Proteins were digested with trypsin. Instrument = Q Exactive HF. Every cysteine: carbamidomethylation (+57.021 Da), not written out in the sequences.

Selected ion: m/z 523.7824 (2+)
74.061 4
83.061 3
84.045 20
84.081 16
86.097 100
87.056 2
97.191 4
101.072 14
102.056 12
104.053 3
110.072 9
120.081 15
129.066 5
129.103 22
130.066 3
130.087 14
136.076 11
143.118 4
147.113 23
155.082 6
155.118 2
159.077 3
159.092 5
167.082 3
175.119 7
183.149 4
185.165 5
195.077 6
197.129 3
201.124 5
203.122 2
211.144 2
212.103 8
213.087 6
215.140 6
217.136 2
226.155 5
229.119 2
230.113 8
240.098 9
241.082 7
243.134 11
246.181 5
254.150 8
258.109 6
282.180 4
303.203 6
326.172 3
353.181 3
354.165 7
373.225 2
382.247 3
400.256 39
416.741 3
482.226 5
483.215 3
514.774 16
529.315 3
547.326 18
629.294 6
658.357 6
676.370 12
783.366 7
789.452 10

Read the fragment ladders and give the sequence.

The precursor is at m/z 523.7824, its charge is 2+, and its neutral mass is 1045.550 Da.

y ions: C-terminus first, starting mass water plus a proton (19.018):
y1 147.113: +128.095 = K
y2 246.181: +99.068 = V
y3 303.203: +57.022 = G
y4 400.256: +97.053 = P
y5 547.326: +147.070 = F
y6 676.370: +129.044 = E
y7 789.452: +113.082 = L/I
Subtract the last y ion from the whole peptide (MH+): 257.11 = perhaps A + W, or E + Q (order unknown)

Result: (257.11 Da)LEFPGVK, incomplete where a mass is shown. Read L as L or I.

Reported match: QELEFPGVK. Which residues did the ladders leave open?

- QE: calculated 257.101, observed 257.11
Calculated mass 1045.544 Da; observed 1045.550 Da.

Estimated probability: 0.99
Peaks accounted for:
y(1): 147.113
y(2): 246.181
y(3): 303.203
y(4): 400.256
y(5): 547.326
y(6): 676.370
y(7): 789.452
b(2): 258.109
y(1)-H2O: 129.103
y(1)-NH3: 130.087
y(4)-H2O: 382.247
y(6)-H2O: 658.357
b(2)-H2O: 240.098
b(2)-NH3: 241.082
b(3)-H2O: 353.181
b(3)-NH3: 354.165
b(4)-H2O: 482.226
b(5)-H2O: 629.294
b(7)-H2O: 783.366
a(1): 101.072
a(2): 230.113
p-H2O²⁺: 514.774
int(PG): 155.082
int(EL-CO): 215.140
int(EL): 243.134
int(PGV): 254.150
Imm-E-H2O: 84.045
Imm-K-NH3: 84.081
Imm-L/I: 86.097
Imm-E: 102.056
Imm-F: 120.081